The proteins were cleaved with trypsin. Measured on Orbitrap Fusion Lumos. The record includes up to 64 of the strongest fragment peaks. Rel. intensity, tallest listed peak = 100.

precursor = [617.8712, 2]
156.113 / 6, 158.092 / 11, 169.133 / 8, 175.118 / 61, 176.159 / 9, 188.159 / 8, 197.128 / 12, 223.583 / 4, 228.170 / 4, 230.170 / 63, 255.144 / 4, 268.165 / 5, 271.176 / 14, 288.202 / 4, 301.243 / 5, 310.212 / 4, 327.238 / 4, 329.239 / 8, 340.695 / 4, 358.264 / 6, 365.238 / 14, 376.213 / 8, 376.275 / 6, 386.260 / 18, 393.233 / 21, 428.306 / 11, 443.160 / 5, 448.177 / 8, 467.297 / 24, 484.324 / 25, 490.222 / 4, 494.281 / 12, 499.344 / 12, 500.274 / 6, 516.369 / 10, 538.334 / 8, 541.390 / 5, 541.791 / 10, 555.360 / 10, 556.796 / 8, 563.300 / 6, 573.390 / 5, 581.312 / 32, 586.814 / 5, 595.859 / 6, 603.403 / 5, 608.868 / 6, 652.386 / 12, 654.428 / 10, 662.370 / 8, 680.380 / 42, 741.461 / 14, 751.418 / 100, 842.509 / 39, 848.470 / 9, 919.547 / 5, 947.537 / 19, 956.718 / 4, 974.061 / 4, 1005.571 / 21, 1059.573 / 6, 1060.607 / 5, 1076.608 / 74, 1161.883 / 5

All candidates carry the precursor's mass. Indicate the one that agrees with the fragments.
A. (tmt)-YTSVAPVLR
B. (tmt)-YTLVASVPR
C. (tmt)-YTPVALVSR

Answer: A

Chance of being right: 0.99
Fragment matches:
158.092,y_1-NH3
169.133,int PV-CO
175.118,y_1
197.128,int PV
230.170,whole tag
268.165,int VAP
271.176,y_2-NH3
288.202,y_2
310.212,int PVL
365.238,a_1
393.233,b_1
467.297,y_4-NH3
484.324,y_4
494.281,b_2
538.334,y_5-NH3
555.360,y_5
563.300,b_3-H2O
581.312,b_3
608.868,prec-H2O++
652.386,a_4
654.428,y_6
662.370,b_4-H2O
680.380,b_4
741.461,y_7
751.418,b_5
842.509,y_8
848.470,b_6
919.547,a_7
947.537,b_7